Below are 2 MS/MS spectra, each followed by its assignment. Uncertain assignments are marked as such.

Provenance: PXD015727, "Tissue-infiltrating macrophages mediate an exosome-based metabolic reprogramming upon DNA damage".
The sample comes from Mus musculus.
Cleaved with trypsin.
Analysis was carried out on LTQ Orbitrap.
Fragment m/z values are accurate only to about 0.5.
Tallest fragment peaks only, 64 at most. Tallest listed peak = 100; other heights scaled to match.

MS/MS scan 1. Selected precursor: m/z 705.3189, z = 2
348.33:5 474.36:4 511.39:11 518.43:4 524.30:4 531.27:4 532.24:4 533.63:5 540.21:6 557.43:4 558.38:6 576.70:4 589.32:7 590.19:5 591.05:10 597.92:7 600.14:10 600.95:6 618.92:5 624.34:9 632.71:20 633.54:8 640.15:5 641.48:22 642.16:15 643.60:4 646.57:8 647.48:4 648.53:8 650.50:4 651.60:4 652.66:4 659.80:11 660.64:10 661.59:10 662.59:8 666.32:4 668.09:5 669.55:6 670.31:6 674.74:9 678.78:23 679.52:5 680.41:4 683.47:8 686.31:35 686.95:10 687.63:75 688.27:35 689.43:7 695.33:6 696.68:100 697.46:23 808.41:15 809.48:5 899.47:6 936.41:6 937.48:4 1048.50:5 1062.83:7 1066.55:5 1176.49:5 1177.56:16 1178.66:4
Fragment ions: 348.33 = y3, 474.36 = b4, 511.39 = y4, 591.05 = y9++, 641.48 = y10++, 648.53 = y5, 696.68 = parent-H2O++, 808.41 = y6, 809.48 = y6 M+1, 899.47 = b7, 936.41 = y7, 937.48 = y7 M+1, 1048.50 = y8-NH3, 1176.49 = b9
Assignment: (+57.02)-ATDEKC(+57.02)HYNSK (weak, 60%)

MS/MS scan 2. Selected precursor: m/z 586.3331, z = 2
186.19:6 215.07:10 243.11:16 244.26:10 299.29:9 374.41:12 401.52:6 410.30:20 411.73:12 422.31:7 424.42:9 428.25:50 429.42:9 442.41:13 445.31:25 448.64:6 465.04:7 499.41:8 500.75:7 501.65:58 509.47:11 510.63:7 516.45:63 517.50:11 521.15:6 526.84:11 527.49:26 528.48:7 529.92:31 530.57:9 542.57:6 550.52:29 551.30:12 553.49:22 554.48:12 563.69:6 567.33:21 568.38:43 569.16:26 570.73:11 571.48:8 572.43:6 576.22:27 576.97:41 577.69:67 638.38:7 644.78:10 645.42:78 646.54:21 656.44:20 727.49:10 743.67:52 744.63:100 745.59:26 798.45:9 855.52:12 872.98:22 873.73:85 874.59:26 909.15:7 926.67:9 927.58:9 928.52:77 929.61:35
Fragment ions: 299.29 = b3, 374.41 = y3, 410.30 = b4-H2O, 428.25 = b4, 429.42 = b4 M+1, 445.31 = y4, 501.65 = y9++, 509.47 = b5-H2O, 516.45 = y5, 517.50 = y5 M+1, 527.49 = b5, 528.48 = b5 M+1, 529.92 = y10++, 577.69 = parent-H2O++, 638.38 = b6-H2O, 645.42 = y6, 646.54 = y6 M+1, 656.44 = b6, 727.49 = b7, 744.63 = y7, 745.59 = y7 M+1, 798.45 = b8, 855.52 = y8-H2O, 873.73 = y8, 874.59 = y8 M+1, 926.67 = b9
Assignment: LGKEVQ(+0.98)AAQAR (very strong, 99%)
PTMs: deamidation on Q6
Chemical formula: C49H86N16O17
Precursor mass error: +13.6 ppm
Protein: Apolipoprotein E (Apoe, P08226)
Protein positions: 103-113